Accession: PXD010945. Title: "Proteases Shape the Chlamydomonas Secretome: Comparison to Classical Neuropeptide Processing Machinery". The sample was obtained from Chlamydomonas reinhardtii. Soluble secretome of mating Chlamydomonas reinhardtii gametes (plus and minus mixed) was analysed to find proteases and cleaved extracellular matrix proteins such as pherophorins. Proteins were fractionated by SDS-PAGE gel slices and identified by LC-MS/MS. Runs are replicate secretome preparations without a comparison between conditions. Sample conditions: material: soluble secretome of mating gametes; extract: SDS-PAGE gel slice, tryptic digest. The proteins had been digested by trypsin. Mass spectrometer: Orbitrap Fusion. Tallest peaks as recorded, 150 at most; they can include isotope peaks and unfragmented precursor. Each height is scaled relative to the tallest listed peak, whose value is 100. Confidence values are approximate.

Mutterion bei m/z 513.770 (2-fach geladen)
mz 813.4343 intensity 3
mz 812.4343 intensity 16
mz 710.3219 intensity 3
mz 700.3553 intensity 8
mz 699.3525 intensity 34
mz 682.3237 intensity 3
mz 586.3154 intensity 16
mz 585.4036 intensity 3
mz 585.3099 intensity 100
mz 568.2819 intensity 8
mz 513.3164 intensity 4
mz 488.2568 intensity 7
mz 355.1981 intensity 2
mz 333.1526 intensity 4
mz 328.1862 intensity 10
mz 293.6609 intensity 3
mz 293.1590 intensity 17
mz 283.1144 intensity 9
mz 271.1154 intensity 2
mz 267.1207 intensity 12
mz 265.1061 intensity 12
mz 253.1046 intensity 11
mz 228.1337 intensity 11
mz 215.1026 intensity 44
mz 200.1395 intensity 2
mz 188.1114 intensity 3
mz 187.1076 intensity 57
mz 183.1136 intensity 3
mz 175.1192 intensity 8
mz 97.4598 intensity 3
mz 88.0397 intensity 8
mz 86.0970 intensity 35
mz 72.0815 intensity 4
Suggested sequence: DVLNPGQQR
Certainty: 0.99
Formula: C42H71N15O15
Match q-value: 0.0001
Neutral mass: 1025.525 Da
Order not fixed by the main ion series: D1-V2, G6-Q8
Ion assignments:
- Imm-V, 72.08
- Imm-L/I, 86.10
- a1, 88.04
- y1, 175.12
- a2, 187.11
- a2 13C, 188.11
- LN-CO internal, 200.14
- b2, 215.10
- LN internal, 228.13
- y5++, 293.16
- y5++ 13C, 293.66
- b3, 328.19
- y4, 488.26
- y5-NH3, 568.28
- y5, 585.31
- y5 13C, 586.32
- y6-NH3, 682.32
- y6, 699.35
- y6 13C, 700.36
- y7, 812.43
- y7 13C, 813.43